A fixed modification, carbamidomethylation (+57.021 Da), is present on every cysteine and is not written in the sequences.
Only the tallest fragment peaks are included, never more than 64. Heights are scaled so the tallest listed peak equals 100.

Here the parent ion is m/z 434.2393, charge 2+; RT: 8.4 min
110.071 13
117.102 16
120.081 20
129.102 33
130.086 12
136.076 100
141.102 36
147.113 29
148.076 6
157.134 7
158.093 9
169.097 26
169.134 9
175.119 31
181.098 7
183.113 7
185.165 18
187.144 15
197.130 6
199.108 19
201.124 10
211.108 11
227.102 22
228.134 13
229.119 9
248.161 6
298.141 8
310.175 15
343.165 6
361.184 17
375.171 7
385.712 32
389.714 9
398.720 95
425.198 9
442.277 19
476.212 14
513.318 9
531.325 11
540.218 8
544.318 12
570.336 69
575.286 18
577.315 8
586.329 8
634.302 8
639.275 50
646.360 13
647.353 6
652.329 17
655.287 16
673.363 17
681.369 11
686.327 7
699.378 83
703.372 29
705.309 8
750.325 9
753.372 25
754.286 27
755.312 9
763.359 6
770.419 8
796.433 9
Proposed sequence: APEGAGPLR 0.99
Modified residues: none
Chemical formula: C37H62N12O12
Theoretical neutral mass: 866.4610 Da
Share of listed intensity explained: 34%
Cleavages seen: 6 of 8
Order not shown by the fragments: G6-L8
Interpreted peaks:
110.071 13 unknown
117.102 16 unknown
120.081 20 unknown
129.102 33 unknown
130.086 12 unknown
136.076 100 unknown
141.102 36 a2
147.113 29 unknown
148.076 6 unknown
157.134 7 unknown
158.093 9 y1-NH3
169.097 26 b2
169.134 9 unknown
175.119 31 y1
181.098 7 unknown
183.113 7 unknown
185.165 18 unknown
187.144 15 unknown
197.130 6 unknown
199.108 19 unknown
201.124 10 unknown
211.108 11 unknown
227.102 22 unknown
228.134 13 unknown
229.119 9 unknown
248.161 6 unknown
298.141 8 b3
310.175 15 unknown
343.165 6 unknown
361.184 17 unknown
375.171 7 unknown
385.712 32 unknown
389.714 9 y8-H2O++
398.720 95 y8++
425.198 9 unknown
442.277 19 y4
476.212 14 unknown
513.318 9 y5
531.325 11 unknown
540.218 8 unknown
544.318 12 unknown
570.336 69 y6
575.286 18 unknown
577.315 8 unknown
586.329 8 unknown
634.302 8 unknown
639.275 50 unknown
646.360 13 unknown
647.353 6 unknown
652.329 17 unknown
655.287 16 unknown
673.363 17 unknown
681.369 11 y7-H2O
686.327 7 unknown
699.378 83 y7
703.372 29 unknown
705.309 8 unknown
750.325 9 unknown
753.372 25 unknown
754.286 27 unknown
755.312 9 unknown
763.359 6 unknown
770.419 8 unknown
796.433 9 y8

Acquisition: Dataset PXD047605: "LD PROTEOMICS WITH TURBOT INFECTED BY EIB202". organism=Scophthalmus maximus. Recorded for this sample: material: liver lipid droplets; time: 48 hours post-injection; treatment: PBS injection (control). Digested with trypsin. Fragmentation by HCD; spectra measured on Q Exactive HF.